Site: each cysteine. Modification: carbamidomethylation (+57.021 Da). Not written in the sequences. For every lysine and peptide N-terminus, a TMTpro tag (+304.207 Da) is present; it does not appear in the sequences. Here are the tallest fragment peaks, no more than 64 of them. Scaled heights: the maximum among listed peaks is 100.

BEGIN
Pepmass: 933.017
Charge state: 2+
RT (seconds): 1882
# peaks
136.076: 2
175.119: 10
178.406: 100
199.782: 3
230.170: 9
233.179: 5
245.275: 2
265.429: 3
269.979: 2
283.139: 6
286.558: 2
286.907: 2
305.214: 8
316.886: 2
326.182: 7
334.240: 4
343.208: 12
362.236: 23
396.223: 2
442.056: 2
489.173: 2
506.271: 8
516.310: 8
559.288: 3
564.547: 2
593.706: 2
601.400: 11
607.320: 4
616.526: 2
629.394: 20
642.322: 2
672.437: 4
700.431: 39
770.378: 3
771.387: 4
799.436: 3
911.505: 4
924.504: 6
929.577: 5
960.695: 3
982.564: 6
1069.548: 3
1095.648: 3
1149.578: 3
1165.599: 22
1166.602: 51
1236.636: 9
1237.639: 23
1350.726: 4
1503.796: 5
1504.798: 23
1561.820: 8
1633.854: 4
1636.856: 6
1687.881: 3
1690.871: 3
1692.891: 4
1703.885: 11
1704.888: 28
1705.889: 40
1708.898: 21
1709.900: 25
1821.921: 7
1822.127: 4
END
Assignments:
136.076	imm(Y)
175.119	y1
283.139	internal PGQ
305.214	whole tag
326.182	y3-NH3
334.240	a1
343.208	y3
362.236	b1
396.223	internal PGQI
506.271	y4
516.310	b3
559.288	internal PGQIY
601.400	a4
607.320	y5
629.394	b4
672.437	a5
700.431	b5
770.378	y6
924.504	prec-NH3++
982.564	b8
1095.648	b9
1165.599	y10
1236.636	y11
1503.796	y14
1504.798	b12-H2O
Proposed sequence: GPGLAPGQIYTYPAR
Estimated confidence: uncertain
Other candidates: GPGLAPGQLYTYPAR - uncertain
The sequence fits with Ile and with Leu.
Measured neutral mass: 1864.019 Da

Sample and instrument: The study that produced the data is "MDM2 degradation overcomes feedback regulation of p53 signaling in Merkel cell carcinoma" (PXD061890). Material from Homo sapiens was analysed. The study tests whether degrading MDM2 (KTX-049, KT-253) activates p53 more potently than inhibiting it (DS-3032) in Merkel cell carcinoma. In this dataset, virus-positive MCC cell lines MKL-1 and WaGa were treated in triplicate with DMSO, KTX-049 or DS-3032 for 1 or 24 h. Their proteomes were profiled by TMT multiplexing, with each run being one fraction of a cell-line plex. Enzymatic digestion was performed using trypsin. Fragment spectra were generated by HCD and measured on Orbitrap Fusion Lumos.